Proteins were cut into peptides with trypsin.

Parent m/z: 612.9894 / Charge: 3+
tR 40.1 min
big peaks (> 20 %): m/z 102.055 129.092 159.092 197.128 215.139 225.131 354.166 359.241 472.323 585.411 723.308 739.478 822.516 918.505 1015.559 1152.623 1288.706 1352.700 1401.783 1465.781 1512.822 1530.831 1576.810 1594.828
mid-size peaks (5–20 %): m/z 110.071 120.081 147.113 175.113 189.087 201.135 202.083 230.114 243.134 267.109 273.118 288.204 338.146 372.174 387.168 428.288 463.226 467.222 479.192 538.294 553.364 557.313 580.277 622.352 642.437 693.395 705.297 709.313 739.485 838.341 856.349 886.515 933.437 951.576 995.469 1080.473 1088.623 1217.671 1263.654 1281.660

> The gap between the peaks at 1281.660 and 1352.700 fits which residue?
Measured gap 71.040 versus residue mass 71.037: a match to alanine (A).

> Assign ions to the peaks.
[(102.055, "a(1)"), (110.071, "Imm-H"), (215.139, "a(2)"), (243.134, "b(2)"), (267.109, "internal EH"), (288.204, "y(2)"), (338.146, "internal AEH"), (354.166, "b(3)-H2O"), (359.241, "y(3)"), (372.174, "b(3)"), (467.222, "b(8)-H2O^2"), (472.323, "y(4)"), (538.294, "b(5)-H2O"), (585.411, "y(5)"), (642.437, "y(6)"), (739.485, "y(7)"), (822.516, "y(8)-CH4SO"), (886.515, "y(8)"), (933.437, "b(8)-H2O"), (1015.559, "y(9)"), (1080.473, "b(9)-H2O"), (1088.623, "y(10)-CH4SO"), (1152.623, "y(10)"), (1217.671, "y(11)-CH4SO"), (1263.654, "y(11)-H2O"), (1281.660, "y(11)"), (1288.706, "y(12)-CH4SO"), (1352.700, "y(12)"), (1401.783, "y(13)-CH4SO"), (1465.781, "y(13)"), (1530.831, "y(14)-CH4SO"), (1576.810, "y(14)-H2O"), (1594.828, "y(14)")]

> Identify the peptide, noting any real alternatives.
EIELAEHEM(ox)PGLIAIR [99%]
Apparently also in the isolation window: QFQFDGPPPQAGAIYAK, charge 3, m/z 612.31; its peaks: y(1) 147.113, y(6) 622.352, y(7) 693.395, b(6) 723.308, y(9) 918.505